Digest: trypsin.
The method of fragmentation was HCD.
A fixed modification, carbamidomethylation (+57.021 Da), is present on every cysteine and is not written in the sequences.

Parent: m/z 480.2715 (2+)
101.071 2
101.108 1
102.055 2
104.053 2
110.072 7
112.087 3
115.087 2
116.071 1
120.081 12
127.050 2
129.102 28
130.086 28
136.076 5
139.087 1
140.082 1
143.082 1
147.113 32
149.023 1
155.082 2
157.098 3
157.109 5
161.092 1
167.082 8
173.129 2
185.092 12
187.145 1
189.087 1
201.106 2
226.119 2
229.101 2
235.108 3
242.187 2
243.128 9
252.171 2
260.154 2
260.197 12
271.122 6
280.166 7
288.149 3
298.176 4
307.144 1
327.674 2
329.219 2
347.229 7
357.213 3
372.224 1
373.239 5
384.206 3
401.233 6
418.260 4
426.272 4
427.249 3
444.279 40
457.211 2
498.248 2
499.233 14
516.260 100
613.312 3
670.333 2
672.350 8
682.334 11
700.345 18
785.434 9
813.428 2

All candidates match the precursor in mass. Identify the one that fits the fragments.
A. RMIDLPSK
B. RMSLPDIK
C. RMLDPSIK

Candidate C: RMLDPSIK. Series b and y, matched ions: 6 for A, 5 for B and 10 for C.

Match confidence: 99%
Matched peaks: 516.260 (b4), 444.279 (y4), 147.113 (y1), 130.086 (y1-NH3), 129.102 (y1-H2O), 700.345 (b6), 499.233 (b4-NH3), 185.092 (internal PS), 260.197 (y2), 682.334 (b6-H2O), 785.434 (a7), 672.350 (a6), 167.082 (internal PS-H2O), 280.166 (internal PSI-H2O), 347.229 (y3), 401.233 (b3), 271.122 (b2-NH3), 373.239 (a3), 298.176 (internal PSI), 426.272 (y4-H2O), 157.098 (internal PS-CO), 288.149 (b2), 613.312 (b5), 112.087 (immonium R-NH3), 384.206 (b3-NH3), 242.187 (y2-H2O), 329.219 (y3-H2O), 498.248 (b4-H2O), 813.428 (b7), 104.053 (immonium M), 457.211 (internal MLDP), 260.154 (a2), 101.108 (immonium K)